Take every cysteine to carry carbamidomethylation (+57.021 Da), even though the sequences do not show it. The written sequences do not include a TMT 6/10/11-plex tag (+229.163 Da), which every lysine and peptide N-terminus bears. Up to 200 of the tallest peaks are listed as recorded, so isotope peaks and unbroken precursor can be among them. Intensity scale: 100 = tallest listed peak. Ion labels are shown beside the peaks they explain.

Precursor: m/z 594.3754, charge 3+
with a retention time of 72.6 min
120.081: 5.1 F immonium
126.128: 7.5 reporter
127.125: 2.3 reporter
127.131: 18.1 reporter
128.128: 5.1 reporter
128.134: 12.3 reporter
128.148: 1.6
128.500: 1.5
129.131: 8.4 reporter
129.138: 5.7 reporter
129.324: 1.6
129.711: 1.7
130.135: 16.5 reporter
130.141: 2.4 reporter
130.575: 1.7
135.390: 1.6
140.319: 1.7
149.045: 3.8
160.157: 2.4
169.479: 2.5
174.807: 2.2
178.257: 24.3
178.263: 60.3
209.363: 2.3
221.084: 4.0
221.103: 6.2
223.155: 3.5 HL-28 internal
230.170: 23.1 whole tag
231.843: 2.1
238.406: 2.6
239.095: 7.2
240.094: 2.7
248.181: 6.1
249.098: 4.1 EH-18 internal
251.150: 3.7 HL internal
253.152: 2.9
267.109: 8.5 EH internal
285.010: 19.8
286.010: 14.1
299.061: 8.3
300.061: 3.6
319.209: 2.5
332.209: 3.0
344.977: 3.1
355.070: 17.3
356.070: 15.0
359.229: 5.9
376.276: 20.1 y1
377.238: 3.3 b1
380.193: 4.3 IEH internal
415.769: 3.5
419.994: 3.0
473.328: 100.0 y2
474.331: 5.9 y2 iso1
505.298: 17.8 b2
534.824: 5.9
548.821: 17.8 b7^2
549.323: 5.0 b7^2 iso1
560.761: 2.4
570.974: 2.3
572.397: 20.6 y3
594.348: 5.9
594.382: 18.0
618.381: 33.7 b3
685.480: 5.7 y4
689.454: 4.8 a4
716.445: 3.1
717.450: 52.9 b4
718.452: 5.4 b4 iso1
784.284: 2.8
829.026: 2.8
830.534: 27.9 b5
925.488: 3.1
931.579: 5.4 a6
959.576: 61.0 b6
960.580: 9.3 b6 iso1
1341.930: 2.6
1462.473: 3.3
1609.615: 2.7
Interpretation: FQLVIEHLVPK, 99%
Theoretical neutral mass: 1780.1017 Da
Share of listed intensity explained: 64%
Bond coverage: 10 of 10
Protein's organism: Cricetulus griseus

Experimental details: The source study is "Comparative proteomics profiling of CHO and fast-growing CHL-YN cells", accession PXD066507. Source species: Cricetulus griseus. Experimental condition: tmt channels: CHO-K1-IgG cells, CHL-YN-IgG cells, lung tissue (triplicates); fraction: 23. Enzyme: trypsin. Fragmentation was carried out by HCD, with Orbitrap Fusion Lumos as the instrument.